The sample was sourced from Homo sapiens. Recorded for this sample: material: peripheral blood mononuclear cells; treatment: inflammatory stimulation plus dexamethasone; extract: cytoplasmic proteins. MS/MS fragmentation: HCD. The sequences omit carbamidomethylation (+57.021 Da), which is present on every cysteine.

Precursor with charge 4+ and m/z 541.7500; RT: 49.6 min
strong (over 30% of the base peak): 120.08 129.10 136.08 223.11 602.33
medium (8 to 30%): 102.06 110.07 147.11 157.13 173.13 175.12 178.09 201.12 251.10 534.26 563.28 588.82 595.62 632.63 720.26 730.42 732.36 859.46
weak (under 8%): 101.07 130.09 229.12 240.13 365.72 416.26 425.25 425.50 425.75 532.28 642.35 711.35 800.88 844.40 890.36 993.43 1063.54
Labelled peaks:
- a2, 223.11
- F immonium, 120.08
- Y immonium, 136.08
- y5, 602.33
- H immonium, 110.07
- y6, 730.42
- y1, 175.12
- y14^3, 534.26
- y13^2, 732.36
- y10^2, 588.82
- b2, 251.10
- E immonium, 102.06
- y7, 859.46
- y15^3, 563.28
- int(DL-28), 201.12
- y16^3, 595.62
- y9^2, 532.28
- y9, 1063.54
- y3, 416.26
- y6^2, 365.72
- y15^2, 844.40
- y14^2, 800.88
- int(DL), 229.12
- Q immonium, 101.07
Match: SYEPSHDGDLGFEKGEQLR [90%]
Formula: C93H138N26O34 | Theoretical neutral mass: 2162.9869 Da | Precursor error: -7.4 ppm | Bonds covered: 12 of 18 | Protein match: Tyrosine-protein kinase Lck (LCK, P06239) | Neutral mass: 2162.971 Da | Order not shown by the fragments: S1-Y2, D7-D9, G11-F12, G15-E16, Q17-L18